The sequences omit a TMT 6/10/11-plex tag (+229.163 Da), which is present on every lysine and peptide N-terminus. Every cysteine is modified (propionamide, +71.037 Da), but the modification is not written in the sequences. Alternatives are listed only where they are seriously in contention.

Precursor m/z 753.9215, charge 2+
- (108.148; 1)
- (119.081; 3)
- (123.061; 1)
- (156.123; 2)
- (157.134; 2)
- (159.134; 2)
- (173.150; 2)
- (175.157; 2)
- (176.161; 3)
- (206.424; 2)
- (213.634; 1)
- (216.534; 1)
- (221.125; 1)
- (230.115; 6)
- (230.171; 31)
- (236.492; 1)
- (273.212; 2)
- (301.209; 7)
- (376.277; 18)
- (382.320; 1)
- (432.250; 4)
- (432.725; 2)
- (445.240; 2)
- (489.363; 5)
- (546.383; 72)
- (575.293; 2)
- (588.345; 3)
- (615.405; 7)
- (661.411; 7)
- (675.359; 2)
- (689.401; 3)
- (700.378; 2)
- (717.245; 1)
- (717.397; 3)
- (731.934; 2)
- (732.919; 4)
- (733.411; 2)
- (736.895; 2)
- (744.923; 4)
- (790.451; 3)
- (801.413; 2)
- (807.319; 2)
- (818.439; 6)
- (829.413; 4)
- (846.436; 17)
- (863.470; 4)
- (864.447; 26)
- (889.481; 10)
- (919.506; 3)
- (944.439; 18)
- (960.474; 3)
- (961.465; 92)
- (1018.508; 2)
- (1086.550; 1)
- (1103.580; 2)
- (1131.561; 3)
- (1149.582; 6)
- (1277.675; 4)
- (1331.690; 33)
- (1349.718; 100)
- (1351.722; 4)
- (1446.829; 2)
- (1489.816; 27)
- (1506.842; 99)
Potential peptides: {"AMREEN[+0.9840]GLK": 0.99}
Modifications: deamidation on N6 | Residues whose order the peaks leave open: none
Identified fragments: 230.171 tag ion, 273.212 a1, 301.209 b1, 376.277 y1, 432.250 b2, 489.363 y2, 546.383 y3, 588.345 b3, 661.411 y4, 689.401 a4, 700.378 b4-17, 717.397 b4, 744.923 prec-18(2+), 790.451 y5, 818.439 a5, 829.413 b5-17, 846.436 b5, 919.506 y6, 944.439 b6-17, 961.465 b6, 1103.580 a8, 1131.561 b8, 1506.842 prec

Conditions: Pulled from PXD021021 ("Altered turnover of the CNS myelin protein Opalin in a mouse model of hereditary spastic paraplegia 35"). The sample was obtained from Mus musculus. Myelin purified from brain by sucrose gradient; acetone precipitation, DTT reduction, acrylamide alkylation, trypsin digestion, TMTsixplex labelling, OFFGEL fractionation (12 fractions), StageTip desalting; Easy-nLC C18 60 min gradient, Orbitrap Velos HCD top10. The sample: material: brain myelin; mixed conditions: wild type and FA2H knockout at 6, 13 and 17 months. Digestion enzyme: trypsin. The measurements were made on LTQ Orbitrap Velos. Where isotope peaks gave a fragment's charge, it was converted to its singly charged m/z.